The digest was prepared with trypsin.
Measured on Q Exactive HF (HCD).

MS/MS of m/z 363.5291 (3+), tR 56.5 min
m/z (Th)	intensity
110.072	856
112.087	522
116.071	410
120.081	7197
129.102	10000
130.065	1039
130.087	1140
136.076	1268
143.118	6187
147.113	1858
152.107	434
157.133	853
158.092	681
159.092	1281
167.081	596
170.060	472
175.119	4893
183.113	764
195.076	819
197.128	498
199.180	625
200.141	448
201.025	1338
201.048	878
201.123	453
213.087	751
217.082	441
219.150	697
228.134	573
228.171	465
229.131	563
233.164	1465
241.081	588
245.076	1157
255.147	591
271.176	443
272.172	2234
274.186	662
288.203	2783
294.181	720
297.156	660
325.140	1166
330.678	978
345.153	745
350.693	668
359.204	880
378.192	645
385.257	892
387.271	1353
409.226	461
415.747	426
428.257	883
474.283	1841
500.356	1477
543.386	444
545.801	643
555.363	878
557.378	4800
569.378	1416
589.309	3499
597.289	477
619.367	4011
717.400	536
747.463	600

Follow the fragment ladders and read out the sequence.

Charge 3+ and m/z 363.5291 put the neutral mass of the precursor at 1087.565 Da.

y series (read from the C-terminus; start 19.018, water plus a proton):
y1 175.119: +156.101 = R
y2 288.203: +113.084 = L/I
y3 474.283: +186.080 = W
y4 589.309: +115.026 = D
y5 717.400: +128.091 = K
Difference between MH+ and the last y ion: 371.17 = a stretch that the mass alone does not identify

What the steps support is [371.17 Da]KDWLR; they leave the rest open. L = Leu or Ile.

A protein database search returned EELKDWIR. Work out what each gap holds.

371.17 = EEL (calculated 371.169)
Total: 1087.566 Da calculated, 1087.565 Da from the precursor.

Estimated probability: 0.99
Peak assignments:
Imm-R-NH3: 112.09
y1-NH3+: 158.09
Imm-W: 159.09
y1+: 175.12
y3-NH3++: 229.13
b2-H2O+: 241.08
y2-NH3+: 271.18
y2+: 288.20
y5-NH3++: 350.69
y5++: 359.20
y6++: 415.75
y3+: 474.28
y4+: 589.31
b5-H2O+: 597.29
y5+: 717.40